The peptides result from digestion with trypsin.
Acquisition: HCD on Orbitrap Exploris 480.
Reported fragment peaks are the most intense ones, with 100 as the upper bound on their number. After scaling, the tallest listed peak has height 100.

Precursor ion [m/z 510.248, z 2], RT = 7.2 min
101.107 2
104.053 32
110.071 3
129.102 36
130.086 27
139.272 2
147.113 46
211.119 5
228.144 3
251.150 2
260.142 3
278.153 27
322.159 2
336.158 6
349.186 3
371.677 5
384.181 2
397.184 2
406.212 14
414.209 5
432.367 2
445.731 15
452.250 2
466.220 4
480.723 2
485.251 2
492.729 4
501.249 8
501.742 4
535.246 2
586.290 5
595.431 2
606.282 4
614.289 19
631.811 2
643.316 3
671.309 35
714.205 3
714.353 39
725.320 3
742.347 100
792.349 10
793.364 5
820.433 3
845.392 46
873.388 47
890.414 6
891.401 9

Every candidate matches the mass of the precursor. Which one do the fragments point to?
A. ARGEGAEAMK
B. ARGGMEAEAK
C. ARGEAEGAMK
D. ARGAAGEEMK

C (ARGEAEGAMK).

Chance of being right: 90%
What each peak is:
| m/z | ion |
|---|---|
| 101.107 | immonium K |
| 104.053 | immonium M |
| 129.102 | y1-18 |
| 130.086 | y1-17 |
| 147.113 | y1 |
| 211.119 | b2-17 |
| 228.144 | b2 |
| 260.142 | y2-18 |
| 278.153 | y2 |
| 336.158 | b7(2+) |
| 349.186 | y3 |
| 371.677 | b8(2+) |
| 397.184 | b4-17 |
| 406.212 | y4 |
| 414.209 | b4 |
| 466.220 | y9-17(2+) |
| 485.251 | b5 |
| 501.249 | precursor-18(2+) |
| 501.742 | precursor-17(2+) |
| 535.246 | y5 |
| 586.290 | a6 |
| 606.282 | y6 |
| 614.289 | b6 |
| 643.316 | a7 |
| 671.309 | b7 |
| 714.353 | a8 |
| 725.320 | b8-17 |
| 742.347 | b8 |
| 792.349 | y8 |
| 845.392 | a9 |
| 873.388 | b9 |